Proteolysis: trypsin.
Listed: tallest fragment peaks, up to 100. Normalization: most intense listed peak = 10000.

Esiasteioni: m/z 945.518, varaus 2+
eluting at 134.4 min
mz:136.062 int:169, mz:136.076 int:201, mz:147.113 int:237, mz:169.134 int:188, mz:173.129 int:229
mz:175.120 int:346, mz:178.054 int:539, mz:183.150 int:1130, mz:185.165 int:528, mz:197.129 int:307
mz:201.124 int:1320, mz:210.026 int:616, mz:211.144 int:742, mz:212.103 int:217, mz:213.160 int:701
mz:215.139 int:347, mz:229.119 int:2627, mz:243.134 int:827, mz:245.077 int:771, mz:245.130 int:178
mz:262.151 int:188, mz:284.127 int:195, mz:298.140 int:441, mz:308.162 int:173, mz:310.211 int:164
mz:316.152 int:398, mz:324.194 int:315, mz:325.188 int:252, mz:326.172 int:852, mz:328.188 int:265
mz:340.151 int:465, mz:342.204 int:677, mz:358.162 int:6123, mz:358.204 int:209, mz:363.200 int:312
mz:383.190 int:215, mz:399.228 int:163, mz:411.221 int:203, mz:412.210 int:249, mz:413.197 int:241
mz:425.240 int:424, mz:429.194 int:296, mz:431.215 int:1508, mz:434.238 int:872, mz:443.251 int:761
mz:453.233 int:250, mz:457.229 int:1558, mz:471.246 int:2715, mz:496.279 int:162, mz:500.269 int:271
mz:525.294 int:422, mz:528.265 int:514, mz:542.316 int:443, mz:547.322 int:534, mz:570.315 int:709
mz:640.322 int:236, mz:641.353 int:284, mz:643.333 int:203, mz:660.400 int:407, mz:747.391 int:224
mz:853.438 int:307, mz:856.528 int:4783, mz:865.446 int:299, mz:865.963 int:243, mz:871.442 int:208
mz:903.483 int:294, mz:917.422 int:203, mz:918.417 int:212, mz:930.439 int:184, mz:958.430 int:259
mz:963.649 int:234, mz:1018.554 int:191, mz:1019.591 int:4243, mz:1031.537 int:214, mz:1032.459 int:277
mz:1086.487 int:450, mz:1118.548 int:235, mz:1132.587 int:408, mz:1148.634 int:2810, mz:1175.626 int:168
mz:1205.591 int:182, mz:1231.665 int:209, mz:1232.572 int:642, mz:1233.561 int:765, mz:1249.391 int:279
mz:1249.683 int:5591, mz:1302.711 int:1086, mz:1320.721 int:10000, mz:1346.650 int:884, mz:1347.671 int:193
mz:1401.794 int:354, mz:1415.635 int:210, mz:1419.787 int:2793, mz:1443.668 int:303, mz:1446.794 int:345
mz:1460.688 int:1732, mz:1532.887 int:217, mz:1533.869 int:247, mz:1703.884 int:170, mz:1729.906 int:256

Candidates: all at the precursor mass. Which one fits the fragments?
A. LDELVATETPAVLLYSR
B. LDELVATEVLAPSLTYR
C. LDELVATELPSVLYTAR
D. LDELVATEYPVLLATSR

Candidate D. Count the b and y ions that match: 14 for A, 13 for B, 13 for C and 18 for D.

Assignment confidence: very strong
Fragment matches: 136.076 = Imm-Y; 169.134 = internal PV-CO; 175.120 = y1; 185.165 = internal LV-CO; 197.129 = internal PV; 201.124 = a2; 213.160 = internal LV; 215.139 = internal EL-CO; 229.119 = b2; 243.134 = internal EL; 245.077 = internal DE; 262.151 = y2; 310.211 = internal PVL; 324.194 = internal ELV-H2O; 340.151 = b3-H2O; 342.204 = internal ELV; 358.162 = b3; 363.200 = y3; 434.238 = y4; 443.251 = a4; 453.233 = b4-H2O; 457.229 = internal DELV; 471.246 = b4; 542.316 = a5; 547.322 = y5; 570.315 = b5; 641.353 = b6; 660.400 = y6; 853.438 = b8-H2O; 856.528 = y8; 871.442 = b8; 1019.591 = y9; 1148.634 = y10; 1231.665 = y11-H2O; 1249.683 = y11; 1302.711 = y12-H2O; 1320.721 = y12; 1419.787 = y13
Apparently also in the isolation window: DISIDNYHQFLNPIDS [z=2] - 316.152 = b3; 431.215 = y4; 958.430 = b8; 1086.487 = b9; 1233.561 = b10; 1346.650 = b11; 1460.688 = b12